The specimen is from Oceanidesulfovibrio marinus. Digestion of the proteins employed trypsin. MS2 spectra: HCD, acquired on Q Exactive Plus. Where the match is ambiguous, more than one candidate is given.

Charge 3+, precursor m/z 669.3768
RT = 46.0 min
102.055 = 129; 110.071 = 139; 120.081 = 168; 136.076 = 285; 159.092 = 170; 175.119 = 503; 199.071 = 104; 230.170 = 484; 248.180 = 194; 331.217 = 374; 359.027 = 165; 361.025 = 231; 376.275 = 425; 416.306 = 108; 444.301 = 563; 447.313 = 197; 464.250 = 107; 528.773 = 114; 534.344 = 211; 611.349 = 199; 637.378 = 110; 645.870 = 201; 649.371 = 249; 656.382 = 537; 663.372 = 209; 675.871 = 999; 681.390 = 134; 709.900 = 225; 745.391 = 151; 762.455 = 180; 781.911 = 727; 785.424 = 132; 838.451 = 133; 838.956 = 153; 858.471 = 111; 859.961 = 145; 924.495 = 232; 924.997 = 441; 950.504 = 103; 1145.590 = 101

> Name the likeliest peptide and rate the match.
[+229.1629]-ITAN[+0.9840]DLSEAVLDSAK[+229.1629] (confidence 95%)

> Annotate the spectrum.
376.28 = y1+; 447.31 = y2+; 534.34 = y3+; 649.37 = y4+; 762.46 = y5+; 781.91 = y13++; 444.30 = b2+; 745.39 = b5+; 858.47 = b6+; 1145.59 = b9+; 416.31 = a2+; 663.37 = p-H2O+++; 102.06 = Imm-E; 230.17 = intact tag

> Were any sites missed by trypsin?
Zero.